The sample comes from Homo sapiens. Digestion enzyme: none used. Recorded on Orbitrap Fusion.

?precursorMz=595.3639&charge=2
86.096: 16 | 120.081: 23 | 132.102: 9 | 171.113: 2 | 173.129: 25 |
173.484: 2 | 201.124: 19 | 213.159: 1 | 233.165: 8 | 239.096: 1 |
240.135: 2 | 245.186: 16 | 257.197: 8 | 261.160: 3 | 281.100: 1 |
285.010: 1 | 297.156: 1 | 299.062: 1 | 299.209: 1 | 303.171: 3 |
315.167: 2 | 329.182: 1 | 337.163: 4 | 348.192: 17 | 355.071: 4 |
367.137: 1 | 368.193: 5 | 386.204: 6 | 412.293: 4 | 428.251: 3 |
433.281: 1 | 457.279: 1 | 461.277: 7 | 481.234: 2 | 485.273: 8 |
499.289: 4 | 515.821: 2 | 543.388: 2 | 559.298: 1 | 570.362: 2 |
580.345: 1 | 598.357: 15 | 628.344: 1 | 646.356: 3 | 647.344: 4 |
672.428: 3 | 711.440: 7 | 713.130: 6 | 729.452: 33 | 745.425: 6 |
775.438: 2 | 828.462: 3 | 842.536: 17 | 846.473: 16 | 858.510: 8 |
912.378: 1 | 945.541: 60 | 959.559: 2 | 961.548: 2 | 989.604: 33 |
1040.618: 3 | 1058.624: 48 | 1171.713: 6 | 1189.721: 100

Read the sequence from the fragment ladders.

Precursor m/z 595.3639 at 2+ works out to 1188.713 Da neutral mass.

Reading from the C-terminal end, the y series starts at water plus a proton (19.018):
y1 132.102: +113.084 = L/I
y2 245.186: +113.084 = L/I
y? 543.388: +298.202 = an open gap
y? 672.428: +129.040 = E
y? 729.452: +57.024 = G
y? 842.536: +113.084 = L/I
y? 989.604: +147.068 = F
The last y ion falls 200.12 short of MH+, which corresponds to a mass that would fit L/I + S, or T + V

b-ion ladder, read starting at the N-terminus, from a single proton (1.007):
b2 201.124: +200.117 = a mass that would fit L/I + S, or T + V
b3 348.192: +147.068 = F
b4 461.277: +113.085 = L/I
b? 647.344: +186.067 = a mass that would fit W, or A + D, or E + G
b? 775.438: +128.094 = K
b? 846.473: +71.035 = A
b? 945.541: +99.068 = V
b? 1058.624: +113.083 = L/I
Delta (MH+ - H2O - last b): 113.09 = L/I

Putting the steps together: (200.117 Da)FLGEKAVLL. This is not a full sequence. L is written for L/I.

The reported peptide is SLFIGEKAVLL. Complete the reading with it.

200.117 Da is SL, whose residues add up to 200.116.
The whole peptide comes to 1188.712 Da, against 1188.713 measured.

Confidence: 0.99
Assigned peaks: precursor 1189.721, b_9 945.541, b_10 1058.624, y_9 989.604, y_7 729.452, a_2 173.129, imm. F 120.081, b_2 201.124, y_8 842.536, b_3 348.192, y_2 245.186, b_8 846.473, imm. L/I 86.096, y_1 132.102, internal LF-28 233.165, y_7-18 711.440, b_4 461.277, internal GEKA 386.204, b_6 647.344, internal KAVL 412.293, y_6 672.428, b_8-18 828.462, internal LF 261.160, internal IGEK 428.251, b_10-18 1040.618, y_5 543.388, b_7 775.438, internal GEK 315.167, internal IG 171.113, internal GEK-18 297.156, internal KAV 299.209, a_4 433.281, internal VL 213.159, internal EKA 329.182